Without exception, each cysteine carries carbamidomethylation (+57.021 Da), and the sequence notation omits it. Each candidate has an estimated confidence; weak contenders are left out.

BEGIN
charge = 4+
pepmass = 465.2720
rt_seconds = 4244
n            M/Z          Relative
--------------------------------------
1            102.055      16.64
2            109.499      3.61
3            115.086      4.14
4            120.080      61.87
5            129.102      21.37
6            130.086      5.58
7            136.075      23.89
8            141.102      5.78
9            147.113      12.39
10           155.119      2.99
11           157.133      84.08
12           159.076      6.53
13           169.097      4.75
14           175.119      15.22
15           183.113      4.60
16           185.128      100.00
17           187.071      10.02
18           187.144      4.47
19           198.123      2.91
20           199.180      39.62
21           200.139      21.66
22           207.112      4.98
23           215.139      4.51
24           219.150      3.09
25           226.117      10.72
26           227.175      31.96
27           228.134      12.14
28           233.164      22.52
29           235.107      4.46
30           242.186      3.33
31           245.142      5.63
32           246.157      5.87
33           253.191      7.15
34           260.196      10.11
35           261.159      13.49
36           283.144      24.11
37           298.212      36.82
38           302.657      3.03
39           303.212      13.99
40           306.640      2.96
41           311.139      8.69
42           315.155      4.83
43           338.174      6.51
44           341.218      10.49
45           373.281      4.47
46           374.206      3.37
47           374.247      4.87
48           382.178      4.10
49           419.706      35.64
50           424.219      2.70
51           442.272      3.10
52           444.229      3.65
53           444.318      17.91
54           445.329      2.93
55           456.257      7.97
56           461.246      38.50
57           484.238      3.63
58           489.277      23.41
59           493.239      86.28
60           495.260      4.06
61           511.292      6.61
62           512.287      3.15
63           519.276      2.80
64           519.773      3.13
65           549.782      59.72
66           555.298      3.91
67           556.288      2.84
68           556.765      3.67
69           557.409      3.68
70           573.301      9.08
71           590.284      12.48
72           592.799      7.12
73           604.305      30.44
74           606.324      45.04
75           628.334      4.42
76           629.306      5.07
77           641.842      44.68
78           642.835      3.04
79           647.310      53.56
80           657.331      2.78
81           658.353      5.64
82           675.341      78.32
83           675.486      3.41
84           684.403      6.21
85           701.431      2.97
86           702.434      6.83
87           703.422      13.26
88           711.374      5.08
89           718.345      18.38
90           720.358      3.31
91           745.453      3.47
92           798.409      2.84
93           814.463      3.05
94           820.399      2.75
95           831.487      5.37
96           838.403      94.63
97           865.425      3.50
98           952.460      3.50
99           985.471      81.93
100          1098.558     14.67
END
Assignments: 147.113 = y1 +K | 260.196 = y2 +L | 373.281 = y3 +L | 187.144 = y3²⁺ | 444.318 = y4 +A | 557.409 = y5 +I | 187.071 = b2 +EG | 129.102 = y1-H2O | 130.086 = y1-NH3 | 242.186 = y2-H2O | 573.301 = b5-H2O | 798.409 = b7-H2O | 592.799 = b10-H2O²⁺ | 642.835 = b11-NH3²⁺ | 102.055 = a1 | 159.076 = a2 | 136.075 = imm(Y)
Rank 1: EGLKYPQKEEVIALLK - 90%
Modified residues: none | Calculated mass: 1857.0612 Da | Precursor error: -1.2 ppm | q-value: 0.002 | Neutral mass: 1857.059 Da | Order not shown by the fragments: E1-G2, L3-V11
Likely also present: NLLTSFAGESQAR/3 at m/z 465.24, with 175.119 = y1 | 228.134 = b2 | 246.157 = y2 | 341.218 = b3 | 461.246 = y4 | 647.310 = y6 | 718.345 = y7

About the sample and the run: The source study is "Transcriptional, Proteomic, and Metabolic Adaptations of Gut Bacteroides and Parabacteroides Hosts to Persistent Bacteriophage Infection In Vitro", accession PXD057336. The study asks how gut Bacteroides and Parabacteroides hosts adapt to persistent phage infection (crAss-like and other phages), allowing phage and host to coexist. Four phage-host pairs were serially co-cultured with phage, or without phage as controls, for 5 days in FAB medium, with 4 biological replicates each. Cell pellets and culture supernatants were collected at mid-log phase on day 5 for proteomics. The sample was digested using trypsin. The peptide ions were fragmented by HCD; the mass spectrometer was Orbitrap Exploris 480.